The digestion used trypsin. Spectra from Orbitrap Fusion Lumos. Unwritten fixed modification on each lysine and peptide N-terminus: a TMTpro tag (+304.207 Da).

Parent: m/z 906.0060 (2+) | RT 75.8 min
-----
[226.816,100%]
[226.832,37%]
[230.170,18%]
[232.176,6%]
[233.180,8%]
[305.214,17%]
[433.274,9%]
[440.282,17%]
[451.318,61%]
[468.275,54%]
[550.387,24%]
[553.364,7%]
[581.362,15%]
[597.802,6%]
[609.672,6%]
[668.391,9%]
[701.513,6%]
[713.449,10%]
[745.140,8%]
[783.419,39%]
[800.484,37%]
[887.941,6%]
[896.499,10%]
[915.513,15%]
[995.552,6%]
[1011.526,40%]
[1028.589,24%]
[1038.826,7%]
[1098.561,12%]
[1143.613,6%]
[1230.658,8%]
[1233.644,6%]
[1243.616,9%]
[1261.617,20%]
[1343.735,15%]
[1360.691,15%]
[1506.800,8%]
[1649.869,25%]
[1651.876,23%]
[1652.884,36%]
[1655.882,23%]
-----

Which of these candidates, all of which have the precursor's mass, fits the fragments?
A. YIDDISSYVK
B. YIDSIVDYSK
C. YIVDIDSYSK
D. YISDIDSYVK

Answer: D, YISDIDSYVK.

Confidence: firm
Peak annotations: {"cleaved tag": 305.214, "a1": 440.282, "y1": 451.318, "b1": 468.275, "y2": 550.387, "a2": 553.364, "b2": 581.362, "b3": 668.391, "y3": 713.449, "b4": 783.419, "y4": 800.484, "b5": 896.499, "y5": 915.513, "b6": 1011.526, "y6": 1028.589, "b7": 1098.561, "y7": 1143.613, "y8": 1230.658, "b8-H2O": 1243.616, "b8": 1261.617, "y9": 1343.735, "b9": 1360.691}